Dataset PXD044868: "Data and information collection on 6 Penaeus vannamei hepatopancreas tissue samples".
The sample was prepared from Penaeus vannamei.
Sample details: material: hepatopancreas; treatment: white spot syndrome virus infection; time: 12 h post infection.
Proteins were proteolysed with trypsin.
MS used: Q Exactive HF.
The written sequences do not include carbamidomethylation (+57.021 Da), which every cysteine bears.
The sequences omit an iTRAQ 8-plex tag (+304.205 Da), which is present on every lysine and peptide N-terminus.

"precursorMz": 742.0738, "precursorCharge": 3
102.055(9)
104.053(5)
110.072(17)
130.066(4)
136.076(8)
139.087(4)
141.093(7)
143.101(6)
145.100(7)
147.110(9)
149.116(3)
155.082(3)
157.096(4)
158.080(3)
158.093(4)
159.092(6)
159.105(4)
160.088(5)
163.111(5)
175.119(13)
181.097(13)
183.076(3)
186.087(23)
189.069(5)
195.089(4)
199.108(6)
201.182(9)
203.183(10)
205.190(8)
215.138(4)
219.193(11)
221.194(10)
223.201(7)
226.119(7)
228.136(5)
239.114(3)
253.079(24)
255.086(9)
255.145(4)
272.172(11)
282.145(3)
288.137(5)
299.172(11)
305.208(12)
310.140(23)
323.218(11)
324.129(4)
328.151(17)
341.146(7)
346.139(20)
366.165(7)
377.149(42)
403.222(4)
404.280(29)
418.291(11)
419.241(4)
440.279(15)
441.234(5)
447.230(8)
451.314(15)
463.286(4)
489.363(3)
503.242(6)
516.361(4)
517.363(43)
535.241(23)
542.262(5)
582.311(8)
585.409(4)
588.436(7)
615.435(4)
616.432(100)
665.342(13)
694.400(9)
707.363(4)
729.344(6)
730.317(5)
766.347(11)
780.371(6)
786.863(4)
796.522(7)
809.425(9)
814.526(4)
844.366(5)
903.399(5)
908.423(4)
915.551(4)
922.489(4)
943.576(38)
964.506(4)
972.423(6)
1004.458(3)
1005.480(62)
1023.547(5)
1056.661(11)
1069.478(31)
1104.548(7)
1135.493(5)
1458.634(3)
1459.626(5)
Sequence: VLVPTEIVPQDM[Oxidation]YFPR
Probability: 0.99
Mods: oxidation on M12; Molecular formula: C96[13C]7H162N23[15N]O28S; Monoisotopic mass: 2223.1916 Da; Error: +3.6 ppm; Share of listed intensity explained: 49%; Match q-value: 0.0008; Taxon: Penaeus vannamei; Measured neutral mass: 2223.200 Da
Peaks accounted for: 102.055 (Imm-E) | 104.053 (Imm-M) | 136.076 (Imm-Y) | 158.093 (y1-NH3) | 175.119 (y1) | 255.145 (y2-NH3) | 272.172 (y2) | 310.140 (int(PTE-H2O)) | 328.151 (int(PTE)) | 341.146 (int(PQD)) | 404.280 (b1) | 419.241 (y3) | 441.234 (int(PTEI)) | 503.242 (y8-CH4SO^2+) | 517.363 (b2) | 535.241 (y8^2+) | 588.436 (a3) | 616.432 (b3) | 665.342 (y5-CH4SO) | 729.344 (y5) | 780.371 (y6-CH4SO) | 796.522 (b5-H2O) | 814.526 (b5) | 844.366 (y6) | 908.423 (y7-CH4SO) | 943.576 (b6) | 972.423 (y7) | 1005.480 (y8-CH4SO) | 1056.661 (b7) | 1069.478 (y8) | 1104.548 (y9-CH4SO)